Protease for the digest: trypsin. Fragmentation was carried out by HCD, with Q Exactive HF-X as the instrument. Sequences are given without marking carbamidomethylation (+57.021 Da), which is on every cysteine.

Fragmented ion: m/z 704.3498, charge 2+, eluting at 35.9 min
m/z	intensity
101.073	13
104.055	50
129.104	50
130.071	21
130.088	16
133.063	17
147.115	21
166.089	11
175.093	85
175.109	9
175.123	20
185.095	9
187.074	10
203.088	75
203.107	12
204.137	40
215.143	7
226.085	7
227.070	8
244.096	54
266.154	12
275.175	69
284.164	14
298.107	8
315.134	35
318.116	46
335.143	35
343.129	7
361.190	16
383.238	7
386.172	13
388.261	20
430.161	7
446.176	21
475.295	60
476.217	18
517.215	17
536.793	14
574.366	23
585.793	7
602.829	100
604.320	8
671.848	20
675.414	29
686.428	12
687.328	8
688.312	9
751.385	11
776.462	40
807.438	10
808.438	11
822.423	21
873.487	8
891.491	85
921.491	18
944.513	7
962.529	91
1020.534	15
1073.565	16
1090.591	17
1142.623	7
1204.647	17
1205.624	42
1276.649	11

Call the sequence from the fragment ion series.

The precursor sits at m/z 704.3498 with charge 2+, so the neutral mass is 1406.685 Da.

The y-ion series, read from the C-terminus, with a start of 19.018 (water plus a proton):
y1 147.115: +128.097 = K
y2 204.137: +57.022 = G
y3 275.175: +71.038 = A
y4 388.261: +113.086 = L/I
y5 475.295: +87.034 = S
y6 574.366: +99.071 = V
y7 675.414: +101.048 = T
y8 776.462: +101.048 = T
y9 891.491: +115.029 = D
y10 962.529: +71.038 = A
y11 1090.591: +128.062 = Q
y12 1205.624: +115.033 = D
y13 1276.649: +71.025 = A
Gap from the last y ion to MH+: 131.04 = M

We read the b series from the N-terminus, starting from a proton (1.007):
b2 203.088: +202.081 = a gap (could be A + M, or T + T, in either order)
b3 318.116: +115.028 = D
b4 446.176: +128.060 = Q
b5 517.215: +71.039 = A

MADQADTTVSIAGK is the matched peptide, and its calculated mass is 1406.671 Da. Caveat: nothing in these steps tells L from I.

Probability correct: 90%
Peak annotations: y(1) 147.115, y(2) 204.137, y(3) 275.175, y(4) 388.261, y(5) 475.295, y(6) 574.366, y(7) 675.414, y(8) 776.462, y(9) 891.491, y(10) 962.529, y(11) 1090.591, y(12) 1205.624, y(13) 1276.649, b(2) 203.088, b(3) 318.116, b(4) 446.176, b(5) 517.215, y(1)-H2O 129.104, y(1)-NH3 130.088, y(9)-H2O 873.487, y(10)-H2O 944.513, y(11)-NH3 1073.565, y(11)-H2O++ 536.793, a(2) 175.093, internal-TT-CO 175.109, internal-TT-H2O 185.095, internal-AD 187.074, internal-TT 203.107, internal-DQ 244.096, internal-ADQ 315.134, internal-ADQA 386.172, internal-DQAD 430.161, Imm-Q 101.073, Imm-M 104.055